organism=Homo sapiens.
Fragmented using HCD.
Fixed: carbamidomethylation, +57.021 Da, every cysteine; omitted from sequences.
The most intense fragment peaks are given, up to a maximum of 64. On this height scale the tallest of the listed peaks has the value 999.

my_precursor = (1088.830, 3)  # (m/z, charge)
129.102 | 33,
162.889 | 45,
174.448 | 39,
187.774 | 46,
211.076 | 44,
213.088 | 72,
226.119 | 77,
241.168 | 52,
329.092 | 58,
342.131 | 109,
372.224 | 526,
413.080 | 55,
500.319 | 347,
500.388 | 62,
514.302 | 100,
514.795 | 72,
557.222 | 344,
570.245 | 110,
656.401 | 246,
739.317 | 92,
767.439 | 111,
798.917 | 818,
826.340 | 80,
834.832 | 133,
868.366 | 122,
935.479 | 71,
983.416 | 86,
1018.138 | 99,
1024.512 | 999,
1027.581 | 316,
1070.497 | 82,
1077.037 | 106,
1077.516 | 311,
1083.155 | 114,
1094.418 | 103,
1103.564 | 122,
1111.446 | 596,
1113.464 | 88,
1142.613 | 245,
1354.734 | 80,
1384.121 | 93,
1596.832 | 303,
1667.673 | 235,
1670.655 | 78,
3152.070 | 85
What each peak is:
ion	m/z
y1-18	129.102
b2	213.088
internal PQ	226.119
internal EDP	342.131
y3	372.224
y4	500.319
y10^2	514.302
internal PSQED	557.222
internal PEDLD	570.245
y6	656.401
b6	739.317
y7-17	767.439
y15^2	798.917
b7	868.366
y10	1027.581
y20^2	1077.037
b9-17	1094.418
b9	1111.446
y11	1142.613
y25^2	1384.121
y15	1596.832
b14	1667.673
Top hit: PDFHNQENEPSQEDPEDLDGSVQGVKPQK at M+1 (more likely than not, 80%); or PDFHNQENEPSQ[+0.9840]EDPEDLDGSVQGVKPQK (less likely, 10%)
Source protein: Chromatin modification-related protein MEAF6 (MEAF6, Q9HAF1) | Location: 126-154 | Organism: Homo sapiens